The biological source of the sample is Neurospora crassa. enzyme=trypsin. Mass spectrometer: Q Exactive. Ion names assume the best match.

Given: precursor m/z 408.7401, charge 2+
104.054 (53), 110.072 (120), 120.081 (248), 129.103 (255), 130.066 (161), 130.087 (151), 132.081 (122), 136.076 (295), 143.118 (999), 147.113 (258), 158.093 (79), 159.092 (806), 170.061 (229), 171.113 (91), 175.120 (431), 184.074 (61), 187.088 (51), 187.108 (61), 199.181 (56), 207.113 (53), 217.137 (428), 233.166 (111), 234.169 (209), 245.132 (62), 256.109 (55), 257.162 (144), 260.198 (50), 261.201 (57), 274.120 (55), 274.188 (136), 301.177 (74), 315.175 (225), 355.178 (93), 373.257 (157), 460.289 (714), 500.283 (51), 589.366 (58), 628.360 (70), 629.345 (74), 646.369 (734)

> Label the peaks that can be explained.
175.12 y1 +R | 274.19 y2 +V | 373.26 y3 +V | 460.29 y4 +S | 646.37 y5 +W | 171.11 b2 +GI | 158.09 y1-17 | 257.16 y2-17 | 628.36 y5-18 | 629.35 y5-17 | 315.18 y5-17^2 | 143.12 a2 | 187.11 int SV | 256.11 int WS-18 | 274.12 int WS | 159.09 imm. W

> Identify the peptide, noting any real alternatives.
GIWSVVR (confidence 0.98)

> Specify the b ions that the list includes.
b2.

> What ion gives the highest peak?
m/z 143.118 is assigned as a2, that is, the first 2 residues (GI), charge 1+, minus CO.

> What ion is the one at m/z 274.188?
The signal at m/z 274.188 corresponds to y2, namely the last 2 residues (VR), charge 1+.